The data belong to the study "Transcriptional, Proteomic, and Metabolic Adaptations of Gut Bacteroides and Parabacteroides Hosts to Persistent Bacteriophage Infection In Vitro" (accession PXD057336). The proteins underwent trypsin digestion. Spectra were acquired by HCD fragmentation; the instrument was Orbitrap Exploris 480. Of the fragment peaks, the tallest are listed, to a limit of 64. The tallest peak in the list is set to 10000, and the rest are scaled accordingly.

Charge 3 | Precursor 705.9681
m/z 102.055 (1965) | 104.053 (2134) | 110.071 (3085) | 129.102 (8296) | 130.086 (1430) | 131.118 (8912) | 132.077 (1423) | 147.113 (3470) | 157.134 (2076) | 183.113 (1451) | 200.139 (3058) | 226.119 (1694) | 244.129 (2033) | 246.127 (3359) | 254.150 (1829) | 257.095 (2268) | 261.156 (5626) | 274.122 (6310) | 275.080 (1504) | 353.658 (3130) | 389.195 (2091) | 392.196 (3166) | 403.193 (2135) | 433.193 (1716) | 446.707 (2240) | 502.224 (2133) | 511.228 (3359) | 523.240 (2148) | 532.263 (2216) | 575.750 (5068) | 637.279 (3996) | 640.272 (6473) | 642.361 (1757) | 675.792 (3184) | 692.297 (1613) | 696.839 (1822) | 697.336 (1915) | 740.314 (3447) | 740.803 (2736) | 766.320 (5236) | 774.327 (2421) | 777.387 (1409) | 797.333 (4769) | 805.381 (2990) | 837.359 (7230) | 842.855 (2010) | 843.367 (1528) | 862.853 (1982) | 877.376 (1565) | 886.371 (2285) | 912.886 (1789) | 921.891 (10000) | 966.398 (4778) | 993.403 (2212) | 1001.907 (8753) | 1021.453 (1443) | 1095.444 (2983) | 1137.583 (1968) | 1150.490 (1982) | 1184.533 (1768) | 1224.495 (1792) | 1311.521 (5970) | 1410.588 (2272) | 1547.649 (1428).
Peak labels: 102.055 [imm(E)], 104.053 [imm(M)], 110.071 [imm(H)], 129.102 [y1-H2O], 130.086 [y1-NH3], 147.113 [y1], 244.129 [y2-NH3], 246.127 [a2], 261.156 [y2], 274.122 [b2], 353.658 [b6²⁺], 392.196 [y3], 403.193 [b7²⁺], 433.193 [internal ASHH], 446.707 [b8²⁺], 502.224 [b9-H2O²⁺], 511.228 [b9²⁺], 523.240 [y4], 575.750 [b10²⁺], 637.279 [y5], 640.272 [b11²⁺], 675.792 [b12²⁺], 740.314 [b13²⁺], 766.320 [y6], 774.327 [y13²⁺], 777.387 [a7], 797.333 [b14²⁺], 805.381 [b7], 837.359 [y7], 842.855 [y14²⁺], 862.853 [b15²⁺], 886.371 [y15²⁺], 912.886 [y16-H2O²⁺], 921.891 [y16²⁺], 966.398 [y8], 1001.907 [y17²⁺], 1021.453 [b9], 1095.444 [y9], 1150.490 [b10], 1224.495 [y10], 1311.521 [y11], 1410.588 [y12], 1547.649 [y13]
Candidate sequences: {"LC(cam)ASHHVSEEEAENMMNK": 0.99}
Modified residues: carbamidomethylation on C2
Molecular formula: C84H134N26O32S3
Precursor error: +0.2 ppm
Matched intensity: 76%
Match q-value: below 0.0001
Organism: Bacteroides intestinalis
Observed mass: 2114.882 Da
Order taken from the database: none